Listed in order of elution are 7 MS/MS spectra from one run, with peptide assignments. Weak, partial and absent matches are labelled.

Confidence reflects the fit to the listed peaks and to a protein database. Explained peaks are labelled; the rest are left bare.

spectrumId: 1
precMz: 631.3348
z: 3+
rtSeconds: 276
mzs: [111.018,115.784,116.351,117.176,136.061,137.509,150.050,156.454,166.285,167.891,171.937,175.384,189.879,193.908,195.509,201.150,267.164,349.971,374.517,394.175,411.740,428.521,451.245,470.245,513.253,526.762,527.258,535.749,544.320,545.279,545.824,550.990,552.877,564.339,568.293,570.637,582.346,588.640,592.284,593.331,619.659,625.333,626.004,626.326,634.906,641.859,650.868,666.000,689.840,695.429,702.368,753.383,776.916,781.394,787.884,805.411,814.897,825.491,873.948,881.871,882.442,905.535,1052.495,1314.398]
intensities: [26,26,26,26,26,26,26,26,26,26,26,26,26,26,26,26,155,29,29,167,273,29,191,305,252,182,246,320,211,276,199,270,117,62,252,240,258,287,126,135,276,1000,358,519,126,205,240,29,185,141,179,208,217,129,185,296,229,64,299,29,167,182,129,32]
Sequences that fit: unidentified

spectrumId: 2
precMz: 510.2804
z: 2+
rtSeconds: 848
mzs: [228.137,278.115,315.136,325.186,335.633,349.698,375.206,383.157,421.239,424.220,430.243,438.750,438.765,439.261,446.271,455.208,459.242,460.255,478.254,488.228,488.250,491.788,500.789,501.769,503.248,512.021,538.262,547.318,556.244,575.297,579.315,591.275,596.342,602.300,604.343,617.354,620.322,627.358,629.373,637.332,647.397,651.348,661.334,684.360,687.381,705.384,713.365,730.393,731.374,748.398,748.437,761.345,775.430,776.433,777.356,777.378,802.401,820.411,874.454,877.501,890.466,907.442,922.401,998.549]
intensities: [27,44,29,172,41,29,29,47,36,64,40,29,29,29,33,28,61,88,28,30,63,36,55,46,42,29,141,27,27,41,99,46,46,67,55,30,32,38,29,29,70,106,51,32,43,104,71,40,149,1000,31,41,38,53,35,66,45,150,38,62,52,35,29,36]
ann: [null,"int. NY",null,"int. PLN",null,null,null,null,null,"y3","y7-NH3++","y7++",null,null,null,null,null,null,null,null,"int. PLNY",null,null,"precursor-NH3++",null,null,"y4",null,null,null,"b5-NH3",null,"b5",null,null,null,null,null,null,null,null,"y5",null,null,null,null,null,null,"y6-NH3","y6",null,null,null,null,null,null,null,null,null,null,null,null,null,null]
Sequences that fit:
#1 [Acetyl]-TKPLNYNK (confidence 0.95)
Modifications: acetylation on the N-terminus; Mass error: +1.5 ppm; Bonds covered: 5 of 7; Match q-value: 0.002

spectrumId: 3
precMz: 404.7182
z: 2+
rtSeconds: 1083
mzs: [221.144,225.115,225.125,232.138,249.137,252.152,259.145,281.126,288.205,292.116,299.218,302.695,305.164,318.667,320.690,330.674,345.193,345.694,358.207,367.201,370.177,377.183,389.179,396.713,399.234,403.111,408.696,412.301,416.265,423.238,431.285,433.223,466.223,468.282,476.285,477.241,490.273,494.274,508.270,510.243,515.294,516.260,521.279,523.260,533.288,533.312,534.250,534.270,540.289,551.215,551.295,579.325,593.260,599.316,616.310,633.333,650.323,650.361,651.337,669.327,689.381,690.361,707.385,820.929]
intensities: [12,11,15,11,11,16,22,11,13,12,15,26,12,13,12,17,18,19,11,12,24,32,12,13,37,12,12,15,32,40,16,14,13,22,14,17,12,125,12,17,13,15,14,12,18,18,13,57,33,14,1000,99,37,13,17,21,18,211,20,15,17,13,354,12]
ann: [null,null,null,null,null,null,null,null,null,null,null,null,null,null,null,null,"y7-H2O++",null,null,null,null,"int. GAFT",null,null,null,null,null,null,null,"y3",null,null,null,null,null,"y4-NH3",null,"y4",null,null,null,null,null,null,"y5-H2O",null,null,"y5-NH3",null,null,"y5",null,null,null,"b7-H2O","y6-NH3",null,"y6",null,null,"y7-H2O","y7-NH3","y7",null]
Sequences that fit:
#1 TGVGAFTR (confidence 0.95)
Modifications: none; Mass error: -2.5 ppm; Bonds covered: 5 of 7; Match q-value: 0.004

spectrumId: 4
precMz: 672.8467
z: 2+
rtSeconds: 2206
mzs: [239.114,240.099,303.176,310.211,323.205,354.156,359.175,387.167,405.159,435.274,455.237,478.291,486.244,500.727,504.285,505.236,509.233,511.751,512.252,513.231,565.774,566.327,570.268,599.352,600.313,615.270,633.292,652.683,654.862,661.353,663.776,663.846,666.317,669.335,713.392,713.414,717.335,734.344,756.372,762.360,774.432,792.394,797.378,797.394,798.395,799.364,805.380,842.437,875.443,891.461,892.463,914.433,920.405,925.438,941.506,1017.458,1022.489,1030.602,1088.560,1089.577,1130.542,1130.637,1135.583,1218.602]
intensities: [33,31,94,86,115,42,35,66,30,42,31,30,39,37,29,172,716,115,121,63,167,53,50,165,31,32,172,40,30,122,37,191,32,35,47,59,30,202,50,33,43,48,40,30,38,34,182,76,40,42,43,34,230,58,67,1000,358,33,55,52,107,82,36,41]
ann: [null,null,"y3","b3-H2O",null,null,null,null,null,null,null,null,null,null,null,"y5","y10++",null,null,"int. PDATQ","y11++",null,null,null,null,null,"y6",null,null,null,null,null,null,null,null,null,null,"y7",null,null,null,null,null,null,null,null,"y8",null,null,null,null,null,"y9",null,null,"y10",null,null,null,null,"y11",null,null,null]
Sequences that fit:
#1 LTIPDATQSDAGR (confidence 0.98)
Modifications: none; Mass error: +8.0 ppm; Bonds covered: 8 of 12; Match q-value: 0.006

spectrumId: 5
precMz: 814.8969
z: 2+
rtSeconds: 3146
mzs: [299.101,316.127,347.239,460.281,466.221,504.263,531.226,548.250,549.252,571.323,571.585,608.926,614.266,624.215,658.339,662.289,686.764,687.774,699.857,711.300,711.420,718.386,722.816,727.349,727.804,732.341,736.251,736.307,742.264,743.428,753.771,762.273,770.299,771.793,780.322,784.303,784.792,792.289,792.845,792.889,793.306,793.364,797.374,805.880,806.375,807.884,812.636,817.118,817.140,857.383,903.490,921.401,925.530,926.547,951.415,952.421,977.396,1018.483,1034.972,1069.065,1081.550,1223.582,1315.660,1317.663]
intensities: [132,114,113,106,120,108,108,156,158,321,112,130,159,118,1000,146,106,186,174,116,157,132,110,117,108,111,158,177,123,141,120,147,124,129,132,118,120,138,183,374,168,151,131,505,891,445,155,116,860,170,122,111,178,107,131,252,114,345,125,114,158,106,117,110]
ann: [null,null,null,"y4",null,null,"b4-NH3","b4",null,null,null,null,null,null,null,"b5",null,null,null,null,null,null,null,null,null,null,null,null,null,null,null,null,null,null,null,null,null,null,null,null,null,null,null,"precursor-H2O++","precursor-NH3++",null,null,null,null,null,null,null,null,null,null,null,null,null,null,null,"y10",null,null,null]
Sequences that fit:
#1 FREDNFSAAMATLR (confidence 0.35)

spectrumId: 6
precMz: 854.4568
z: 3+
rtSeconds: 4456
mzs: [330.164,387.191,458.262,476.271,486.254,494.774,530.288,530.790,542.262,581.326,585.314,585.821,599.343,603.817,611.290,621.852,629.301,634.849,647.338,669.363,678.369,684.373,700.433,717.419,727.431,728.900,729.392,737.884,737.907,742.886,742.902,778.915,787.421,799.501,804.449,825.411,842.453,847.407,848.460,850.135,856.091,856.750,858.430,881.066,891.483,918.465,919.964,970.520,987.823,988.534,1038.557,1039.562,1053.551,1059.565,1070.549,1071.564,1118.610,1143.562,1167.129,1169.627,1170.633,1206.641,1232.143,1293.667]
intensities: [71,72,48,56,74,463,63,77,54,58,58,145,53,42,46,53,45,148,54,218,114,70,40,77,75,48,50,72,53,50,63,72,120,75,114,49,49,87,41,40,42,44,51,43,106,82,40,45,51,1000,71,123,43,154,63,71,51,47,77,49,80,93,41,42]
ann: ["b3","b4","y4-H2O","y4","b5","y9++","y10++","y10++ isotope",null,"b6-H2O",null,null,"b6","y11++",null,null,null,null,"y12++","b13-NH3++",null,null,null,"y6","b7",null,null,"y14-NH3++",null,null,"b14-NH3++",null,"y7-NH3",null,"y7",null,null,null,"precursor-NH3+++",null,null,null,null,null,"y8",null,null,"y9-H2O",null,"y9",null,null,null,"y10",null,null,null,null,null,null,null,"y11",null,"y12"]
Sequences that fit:
#1 VETGVLKPNMVVSFAPSSLQTEVK with an M+1 precursor (confidence 0.90)
Modifications: none; Bonds covered: 13 of 23

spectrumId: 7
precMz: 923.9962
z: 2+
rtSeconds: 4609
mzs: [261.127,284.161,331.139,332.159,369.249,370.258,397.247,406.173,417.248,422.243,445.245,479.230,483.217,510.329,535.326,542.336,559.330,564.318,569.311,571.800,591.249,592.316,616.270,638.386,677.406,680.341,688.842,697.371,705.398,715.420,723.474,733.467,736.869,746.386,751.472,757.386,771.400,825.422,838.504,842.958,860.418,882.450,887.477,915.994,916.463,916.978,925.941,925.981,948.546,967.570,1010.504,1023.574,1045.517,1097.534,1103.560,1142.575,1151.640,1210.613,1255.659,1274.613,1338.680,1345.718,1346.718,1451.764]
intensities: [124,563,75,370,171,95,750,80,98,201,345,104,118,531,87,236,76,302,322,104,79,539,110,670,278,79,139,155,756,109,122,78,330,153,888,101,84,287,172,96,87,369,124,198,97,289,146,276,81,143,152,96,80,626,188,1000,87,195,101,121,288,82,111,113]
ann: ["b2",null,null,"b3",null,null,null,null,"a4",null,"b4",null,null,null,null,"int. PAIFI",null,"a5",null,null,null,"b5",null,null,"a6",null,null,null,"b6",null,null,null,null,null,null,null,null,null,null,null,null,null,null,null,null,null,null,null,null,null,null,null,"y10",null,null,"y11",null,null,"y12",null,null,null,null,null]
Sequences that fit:
#1 YPAIFIPGNGGSQIWAR (confidence 0.70)
Apparently also in the isolation window: SPVIIQISQGGAQFFAGK/2 at m/z 924.51, with b3 = 284.16, b4 = 397.25, y4 = 422.24, b5 = 510.33, y5 = 569.31, b6 = 638.39, y6 = 697.37, b7 = 751.47, b8 = 838.50, y9 = 882.45, y10 = 1010.50, y11 = 1097.53, b12 = 1151.64, y13 = 1338.68, y14 = 1451.76

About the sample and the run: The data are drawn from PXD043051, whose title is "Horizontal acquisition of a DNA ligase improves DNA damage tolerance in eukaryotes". Organism of origin: Adineta vaga. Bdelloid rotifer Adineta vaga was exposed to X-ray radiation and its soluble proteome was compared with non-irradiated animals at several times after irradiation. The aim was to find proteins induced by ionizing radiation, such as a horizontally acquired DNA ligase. Recorded for this sample: material: whole animal soluble protein extract. The proteins were cleaved with trypsin. These spectra were measured on timsTOF Pro.